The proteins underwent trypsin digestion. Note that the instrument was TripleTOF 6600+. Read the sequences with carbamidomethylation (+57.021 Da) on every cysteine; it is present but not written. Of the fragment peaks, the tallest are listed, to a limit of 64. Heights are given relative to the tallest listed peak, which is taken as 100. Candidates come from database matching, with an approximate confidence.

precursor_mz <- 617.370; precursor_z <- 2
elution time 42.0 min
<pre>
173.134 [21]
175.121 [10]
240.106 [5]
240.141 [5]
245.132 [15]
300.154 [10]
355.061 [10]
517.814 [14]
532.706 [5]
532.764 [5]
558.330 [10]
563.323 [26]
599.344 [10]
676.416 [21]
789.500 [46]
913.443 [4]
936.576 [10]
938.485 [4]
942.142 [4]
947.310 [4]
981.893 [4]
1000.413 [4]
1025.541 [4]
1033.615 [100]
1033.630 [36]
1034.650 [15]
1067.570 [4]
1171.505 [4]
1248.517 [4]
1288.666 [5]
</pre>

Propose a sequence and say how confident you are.
SIPFILQFLR - almost certain, 99%

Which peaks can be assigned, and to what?
1033.62 y8, 789.50 y6, 563.32 y4, 676.42 y5, 245.13 int PF, 175.12 y1, 558.33 b5, 936.58 y7

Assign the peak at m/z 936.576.
The ion at m/z 936.576 is y7, corresponding to the last 7 residues (FILQFLR), charge 1+.